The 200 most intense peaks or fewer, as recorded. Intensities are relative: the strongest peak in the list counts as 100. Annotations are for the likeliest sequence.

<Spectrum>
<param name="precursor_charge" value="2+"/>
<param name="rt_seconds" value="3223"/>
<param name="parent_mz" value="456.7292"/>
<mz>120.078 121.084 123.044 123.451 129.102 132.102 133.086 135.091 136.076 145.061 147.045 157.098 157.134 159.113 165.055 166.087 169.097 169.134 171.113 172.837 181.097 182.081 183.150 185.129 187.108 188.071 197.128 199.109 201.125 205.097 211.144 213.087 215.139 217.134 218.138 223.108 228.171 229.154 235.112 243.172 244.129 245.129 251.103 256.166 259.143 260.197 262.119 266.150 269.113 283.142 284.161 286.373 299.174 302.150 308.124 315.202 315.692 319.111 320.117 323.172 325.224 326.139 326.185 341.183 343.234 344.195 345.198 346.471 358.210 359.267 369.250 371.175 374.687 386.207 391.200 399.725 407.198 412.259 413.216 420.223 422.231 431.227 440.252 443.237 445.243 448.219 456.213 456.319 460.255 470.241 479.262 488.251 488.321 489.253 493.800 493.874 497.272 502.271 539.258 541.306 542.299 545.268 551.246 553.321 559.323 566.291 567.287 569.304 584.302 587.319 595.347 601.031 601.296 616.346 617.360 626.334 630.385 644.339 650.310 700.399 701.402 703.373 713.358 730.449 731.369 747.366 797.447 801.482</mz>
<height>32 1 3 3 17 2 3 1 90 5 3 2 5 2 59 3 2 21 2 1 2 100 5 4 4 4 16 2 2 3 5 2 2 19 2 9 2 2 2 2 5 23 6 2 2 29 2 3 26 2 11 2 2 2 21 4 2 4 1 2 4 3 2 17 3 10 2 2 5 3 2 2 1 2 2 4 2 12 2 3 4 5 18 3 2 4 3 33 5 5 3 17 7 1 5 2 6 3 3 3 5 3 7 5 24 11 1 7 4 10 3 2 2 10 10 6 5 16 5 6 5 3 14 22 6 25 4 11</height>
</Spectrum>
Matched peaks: 182.081 [y1], 136.076 [imm(Y)], 120.078 [imm(F)], 269.113 [y2], 747.366 [y8-H2O], 559.323 [a6], 245.129 [b2], 308.124 [y3-H2O], 169.134 [internal-PV-CO], 217.134 [a2], 440.252 [internal-PVSGV], 488.251 [b5], 341.183 [internal-PVSG], 129.102 [internal-GV-CO], 197.128 [internal-PV], 644.339 [b7], 713.358 [b8-H2O], 284.161 [internal-PVS], 616.346 [a7], 587.319 [b6], 344.195 [b3], 551.246 [y6-H2O], 569.304 [b6-H2O], 497.272 [internal-PVSGVG], 731.369 [b8], 251.103 [y2-H2O], 626.334 [b7-H2O], 145.061 [internal-SG], 244.129 [internal-VSG], 431.227 [b4], 470.241 [b5-H2O], 650.310 [y7-H2O], 460.255 [a5], 448.219 [prec-NH3++], 187.108 [internal-VS], 703.373 [a8], 266.150 [internal-PVS-H2O], 326.139 [y3], 326.185 [b3-H2O], 407.198 [y4-H2O], 413.216 [b4-H2O], 345.198 [b3 isotope], 157.098 [internal-GV], 159.113 [internal-VS-CO], 169.097 [internal-VS-H2O], 218.138 [a2 isotope], 489.253 [b5 isotope]
Rank 1: FPVSGVGSY
Match confidence: very strong, 98%
PTMs: none; Elemental formula: C43H61N9O13; Calculated mass: 911.4389 Da; Share of listed intensity explained: 61%; Bonds covered: 7 of 8; Protein: Sorting nexin-29 (SNX29, Q8TEQ0); Location: 403-411; Species: Homo sapiens; Order not shown by the fragments: F1-P2

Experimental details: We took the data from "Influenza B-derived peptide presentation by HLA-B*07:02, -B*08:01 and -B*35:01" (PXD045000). Sampled organism(s): Homo sapiens. The analysis was done without digesting the sample with a protease. Mass spectrometer used: Q Exactive.